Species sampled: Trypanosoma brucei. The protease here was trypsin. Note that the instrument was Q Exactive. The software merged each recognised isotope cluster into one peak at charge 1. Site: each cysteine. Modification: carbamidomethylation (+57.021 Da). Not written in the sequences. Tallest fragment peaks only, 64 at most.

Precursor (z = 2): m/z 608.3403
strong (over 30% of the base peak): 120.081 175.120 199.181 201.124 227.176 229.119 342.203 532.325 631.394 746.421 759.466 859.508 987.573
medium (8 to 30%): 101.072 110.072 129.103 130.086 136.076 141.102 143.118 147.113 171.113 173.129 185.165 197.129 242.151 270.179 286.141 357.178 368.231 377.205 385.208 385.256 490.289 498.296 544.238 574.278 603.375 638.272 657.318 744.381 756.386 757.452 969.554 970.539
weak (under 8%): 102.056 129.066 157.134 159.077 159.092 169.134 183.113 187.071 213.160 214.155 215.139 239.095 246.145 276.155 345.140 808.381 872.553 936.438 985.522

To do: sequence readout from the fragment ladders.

The precursor is at m/z 608.3403, its charge is 2+, and its neutral mass is 1214.666 Da.

y series, C-terminal end first, starting from the mass of water plus a proton (19.018):
y1 175.120: +156.102 = R
y3 385.256: +210.136 = a gap consistent with L/I + P
y4 532.325: +147.069 = F
y5 631.394: +99.069 = V
y6 746.421: +115.027 = D
y7 859.508: +113.087 = L/I
y8 987.573: +128.065 = Q
Interval from the last y ion to the full peptide (MH+): 228.10 = a gap consistent with D + L/I, or E + V, or M + P, or N + N

For the b series, read from the N-terminus and start from a proton (1.007):
b2 229.119: +228.112 = a gap consistent with D + L/I, or E + V, or M + P
b3 357.178: +128.059 = Q

The steps fix [228.112 Da]QLDVF[210.136 Da]R, where a mass stands for residues that they leave open. Any L could be I.

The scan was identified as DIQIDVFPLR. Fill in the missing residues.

228.112 = DI (calculated 228.111)
210.136 = PL (calculated 210.137)
Its calculated mass is 1214.666 Da, and the precursor gives 1214.666.

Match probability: 0.99
Marked peaks:
y8: 987.573
a2: 201.124
y6: 746.421
y7: 859.508
imm F: 120.081
y5: 631.394
y4: 532.325
b2: 229.119
y1: 175.120
imm Q: 101.072
b3: 357.178
y8-H2O: 969.554
y3: 385.256
y8-NH3: 970.539
y3-NH3: 368.231
internal-IQ: 242.151
internal-IQ-CO: 214.155